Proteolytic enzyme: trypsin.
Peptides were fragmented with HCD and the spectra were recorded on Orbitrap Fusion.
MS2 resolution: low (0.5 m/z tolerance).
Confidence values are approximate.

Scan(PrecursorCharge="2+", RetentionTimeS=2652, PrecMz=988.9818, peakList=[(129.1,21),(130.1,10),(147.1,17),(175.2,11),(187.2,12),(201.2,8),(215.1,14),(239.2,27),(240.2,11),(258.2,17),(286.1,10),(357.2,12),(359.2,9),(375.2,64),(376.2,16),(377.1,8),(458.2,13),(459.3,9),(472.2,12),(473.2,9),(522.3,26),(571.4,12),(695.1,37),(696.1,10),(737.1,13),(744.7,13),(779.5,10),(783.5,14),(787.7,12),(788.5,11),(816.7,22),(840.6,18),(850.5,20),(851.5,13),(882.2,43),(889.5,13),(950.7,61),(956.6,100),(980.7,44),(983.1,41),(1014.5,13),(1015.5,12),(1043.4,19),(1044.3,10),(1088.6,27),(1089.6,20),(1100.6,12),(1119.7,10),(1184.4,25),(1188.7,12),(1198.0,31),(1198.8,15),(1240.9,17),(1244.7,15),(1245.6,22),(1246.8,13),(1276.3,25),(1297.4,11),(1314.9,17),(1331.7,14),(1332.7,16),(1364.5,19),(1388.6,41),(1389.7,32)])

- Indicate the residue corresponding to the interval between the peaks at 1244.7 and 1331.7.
  The gap amounts to 87.0; the matching residue is serine (S) at residue mass 87.0.

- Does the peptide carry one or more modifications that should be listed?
  The answer is no.

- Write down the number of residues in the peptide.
  The peptide is 19 residues long.

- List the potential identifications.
  LTMGSVGSGVTHAQEFPMK
Posterior probability: 99%

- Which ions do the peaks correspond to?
  y1-H2O: 129.1
y1: 147.1
a2: 187.2
b2: 215.1
y3-H2O: 357.2
y3: 375.2
y3+i: 376.2
b5-H2O: 472.2
y4: 522.3
b6-H2O: 571.4
y13^2: 695.1
y14^2: 744.7
y6: 779.5
y16^2: 816.7
y7: 850.5
y7+i: 851.5
y17^2: 882.2
b10: 889.5
y9: 1088.6
y9+i: 1089.6
y11: 1244.7
y12: 1331.7
y13: 1388.6
y13+i: 1389.7

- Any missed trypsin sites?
  Missed sites: 0.

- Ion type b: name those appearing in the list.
  b2 and b10.